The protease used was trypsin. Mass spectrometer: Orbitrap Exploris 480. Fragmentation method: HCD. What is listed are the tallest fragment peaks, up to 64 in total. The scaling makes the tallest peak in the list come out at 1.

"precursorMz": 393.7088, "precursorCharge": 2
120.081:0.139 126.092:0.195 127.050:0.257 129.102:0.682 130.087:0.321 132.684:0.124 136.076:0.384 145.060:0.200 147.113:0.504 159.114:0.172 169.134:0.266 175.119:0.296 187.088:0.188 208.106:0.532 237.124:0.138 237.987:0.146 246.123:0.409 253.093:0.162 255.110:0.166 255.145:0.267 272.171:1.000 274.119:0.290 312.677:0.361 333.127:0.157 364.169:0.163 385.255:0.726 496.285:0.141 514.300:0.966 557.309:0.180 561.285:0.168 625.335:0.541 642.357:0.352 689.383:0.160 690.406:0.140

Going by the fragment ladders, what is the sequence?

Taking the precursor at m/z 393.7088 with its charge of 2+, we get a neutral mass of 785.403 Da.

y series, read from the C-terminus, beginning at water plus a proton (19.018):
y1 175.119: +156.101 = R
y2 272.171: +97.052 = P
y3 385.255: +113.084 = L/I
y4 514.300: +129.045 = E
y5 642.357: +128.057 = Q
MH+ exceeds the last y ion by 144.05, corresponding to a mass that would fit G + S

Combined: (144.05 Da)QELPR. These steps give only the mass of each gap. Mass does not tell L from I, so L stands for either.

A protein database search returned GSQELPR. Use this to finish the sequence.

144.05: GS, 144.053 by calculation
Total: 785.403 Da calculated, 785.403 Da from the precursor.

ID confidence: 0.99
Fragment annotation: y2 (272.171); y4 (514.300); y3 (385.255); y5-NH3 (625.335); y5-H2O++ (312.677); y5 (642.357); y1 (175.119); y2-NH3 (255.145); b2-H2O (127.050); b2 (145.060); b3-H2O (255.110); y4-H2O (496.285)